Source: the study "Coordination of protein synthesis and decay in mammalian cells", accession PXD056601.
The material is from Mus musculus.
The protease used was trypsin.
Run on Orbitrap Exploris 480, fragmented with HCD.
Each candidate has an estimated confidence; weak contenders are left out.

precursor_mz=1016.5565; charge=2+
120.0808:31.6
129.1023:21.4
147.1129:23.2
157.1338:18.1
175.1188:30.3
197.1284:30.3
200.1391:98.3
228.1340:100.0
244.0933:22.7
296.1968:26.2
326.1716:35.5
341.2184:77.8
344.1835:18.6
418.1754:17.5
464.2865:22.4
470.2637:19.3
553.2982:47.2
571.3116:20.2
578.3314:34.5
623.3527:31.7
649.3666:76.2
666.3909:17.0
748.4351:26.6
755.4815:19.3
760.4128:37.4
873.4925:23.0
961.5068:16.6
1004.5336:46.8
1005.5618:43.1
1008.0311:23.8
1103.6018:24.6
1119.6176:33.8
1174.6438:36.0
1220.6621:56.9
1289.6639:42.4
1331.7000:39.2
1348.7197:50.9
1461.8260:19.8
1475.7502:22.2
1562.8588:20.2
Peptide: NLIETIQTNGSLVANGFLK (very strong, 99%)
Mods: none
Elemental formula: C90H150N24O29
Theoretical neutral mass: 2031.1001 Da
Intensity explained: 61%
Protein match: Trifunctional purine biosynthetic protein adenosine-3 (Gart, Q64737)
Neutral mass: 2031.098 Da
Fragment matches: 120.0808 = imm. F, 129.1023 = y1-18, 147.1129 = y1, 200.1391 = a2, 228.1340 = b2, 326.1716 = internal IET-18, 341.2184 = b3, 344.1835 = internal IET, 464.2865 = y4, 470.2637 = b4, 553.2982 = b5-18, 571.3116 = b5, 578.3314 = y5, 649.3666 = y6, 748.4351 = y7, 1119.6176 = y11, 1220.6621 = y12, 1331.7000 = y13-17, 1348.7197 = y13, 1562.8588 = y15